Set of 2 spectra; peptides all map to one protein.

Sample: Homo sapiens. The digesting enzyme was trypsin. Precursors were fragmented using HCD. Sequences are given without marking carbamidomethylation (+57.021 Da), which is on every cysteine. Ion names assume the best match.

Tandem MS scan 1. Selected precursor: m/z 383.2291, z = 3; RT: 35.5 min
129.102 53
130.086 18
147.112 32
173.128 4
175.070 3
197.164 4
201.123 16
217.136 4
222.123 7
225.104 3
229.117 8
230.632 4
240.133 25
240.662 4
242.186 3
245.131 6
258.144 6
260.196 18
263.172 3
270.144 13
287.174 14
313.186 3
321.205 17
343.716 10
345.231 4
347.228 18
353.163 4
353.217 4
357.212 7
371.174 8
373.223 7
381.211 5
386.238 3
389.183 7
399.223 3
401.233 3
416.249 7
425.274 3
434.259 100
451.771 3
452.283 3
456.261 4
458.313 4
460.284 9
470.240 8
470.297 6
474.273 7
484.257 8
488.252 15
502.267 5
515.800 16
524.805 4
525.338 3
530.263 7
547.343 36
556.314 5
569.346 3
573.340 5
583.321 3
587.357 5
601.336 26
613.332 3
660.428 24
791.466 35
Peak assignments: 129.102 = y1-H2O, 130.086 = y1-NH3, 147.112 = y1, 175.070 = internal-SS, 201.123 = a2, 217.136 = internal-ML-CO, 229.117 = b2, 240.133 = internal-EK-H2O, 242.186 = y2-H2O, 245.131 = internal-ML, 258.144 = internal-EK, 260.196 = y2, 347.228 = y3, 357.212 = b3, 371.174 = internal-EKM-H2O, 373.223 = internal-KML, 389.183 = internal-EKM, 401.233 = b7++, 416.249 = y4-H2O, 434.259 = y4, 451.771 = y8-NH3++, 460.284 = y8++, 470.240 = b4-H2O, 488.252 = b4, 502.267 = internal-EKML, 515.800 = y9-H2O++, 524.805 = y9++, 547.343 = y5, 573.340 = a5, 583.321 = b5-H2O, 601.336 = b5, 660.428 = y6, 791.466 = y7
Best hit: VEKMLISSIK (0.99)

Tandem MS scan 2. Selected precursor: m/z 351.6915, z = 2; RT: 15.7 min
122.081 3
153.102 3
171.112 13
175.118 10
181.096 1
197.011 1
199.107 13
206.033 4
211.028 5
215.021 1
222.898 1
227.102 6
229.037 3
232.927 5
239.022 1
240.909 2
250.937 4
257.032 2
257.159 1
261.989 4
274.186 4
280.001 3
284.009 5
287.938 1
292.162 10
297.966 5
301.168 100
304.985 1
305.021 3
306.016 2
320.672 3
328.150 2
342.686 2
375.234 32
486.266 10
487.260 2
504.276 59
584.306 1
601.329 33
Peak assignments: 171.112 = a2, 175.118 = y1, 181.096 = b2-H2O, 199.107 = b2, 227.102 = internal-PE, 257.159 = y2-NH3, 274.186 = y2, 292.162 = y5-H2O++, 301.168 = y5++, 328.150 = b3, 342.686 = parent-H2O++, 375.234 = y3, 486.266 = y4-H2O, 504.276 = y4, 584.306 = y5-NH3, 601.329 = y5
Best hit: TPETVR (0.98)

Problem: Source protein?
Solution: Inositol monophosphatase 1 (IMPA1, P29218).

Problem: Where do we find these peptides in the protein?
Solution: VEKMLISSIK (50-59), TPETVR (168-173).

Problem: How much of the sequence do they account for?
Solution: 16 of 277 residues covered (6%).